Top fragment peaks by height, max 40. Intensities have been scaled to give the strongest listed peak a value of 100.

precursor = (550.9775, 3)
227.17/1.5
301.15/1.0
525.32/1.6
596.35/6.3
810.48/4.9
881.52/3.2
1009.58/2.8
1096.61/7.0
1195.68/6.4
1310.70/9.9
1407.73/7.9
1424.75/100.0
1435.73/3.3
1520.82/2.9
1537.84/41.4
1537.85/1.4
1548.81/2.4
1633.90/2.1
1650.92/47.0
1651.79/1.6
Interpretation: ILNDVSQAK[hydroxyisobutyryl]AQHLK - 0.90
Modified residues: hydroxyisobutyrylation on K9 | Precursor mass error: +0.4 ppm | Matched intensity: 95% | Cleavages seen: 10 of 13 | Protein match: Peroxisomal carnitine O-octanoyltransferase (Crot, Q9DC50) | Location: 376-389 | Protein's organism: Mus musculus
Peaks accounted for: 525.32 y4; 596.35 y5; 810.48 y6; 881.52 y7; 1009.58 y8; 1096.61 y9; 1195.68 y10; 1310.70 y11; 1424.75 y12; 1537.84 y13; 227.17 b2; 1407.73 y12-NH3; 1520.82 y13-NH3; 1650.92 prec

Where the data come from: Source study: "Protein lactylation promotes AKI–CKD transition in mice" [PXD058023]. Sample from Mus musculus. The protein sample was treated with trypsin for digestion. Spectrometer: timsTOF Pro. Fragment m/z values are singly charged equivalents where a charge could be assigned, and as recorded otherwise.